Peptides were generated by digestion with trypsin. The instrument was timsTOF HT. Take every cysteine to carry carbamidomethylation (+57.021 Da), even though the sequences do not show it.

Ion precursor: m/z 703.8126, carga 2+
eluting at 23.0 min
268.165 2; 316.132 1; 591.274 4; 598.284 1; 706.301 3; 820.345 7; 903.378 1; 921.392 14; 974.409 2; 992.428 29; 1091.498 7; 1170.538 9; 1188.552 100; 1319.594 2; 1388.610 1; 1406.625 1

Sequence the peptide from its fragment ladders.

The precursor at m/z 703.8126, charge 2+, has a neutral mass of 1405.611 Da.

Reading from the C-terminal end, the y series starts at water plus a proton (19.018):
y ion 591.274: +572.256 = a gap (residues unknown)
y ion 706.301: +115.027 = D
y ion 820.345: +114.044 = N
y ion 921.392: +101.047 = T
y ion 992.428: +71.036 = A
y ion 1091.498: +99.070 = V
y ion 1188.552: +97.054 = P
y ion 1319.594: +131.042 = M
What remains between the final y ion and the whole peptide (MH+)? 87.02 = S

Sequence with mass gaps: SMPVATND<572.256>.

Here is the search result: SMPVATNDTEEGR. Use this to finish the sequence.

572.256: TEEGR, 572.255 by calculation
The peptide's calculated mass is 1405.614 Da.

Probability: 0.99
Peak assignments: 268.165 [int. PVA], 316.132 [b3], 591.274 [y5], 598.284 [int. PVATND], 706.301 [y6], 820.345 [y7], 903.378 [y8-H2O], 921.392 [y8], 992.428 [y9], 1091.498 [y10], 1170.538 [y11-H2O], 1188.552 [y11], 1319.594 [y12], 1406.625 [precursor]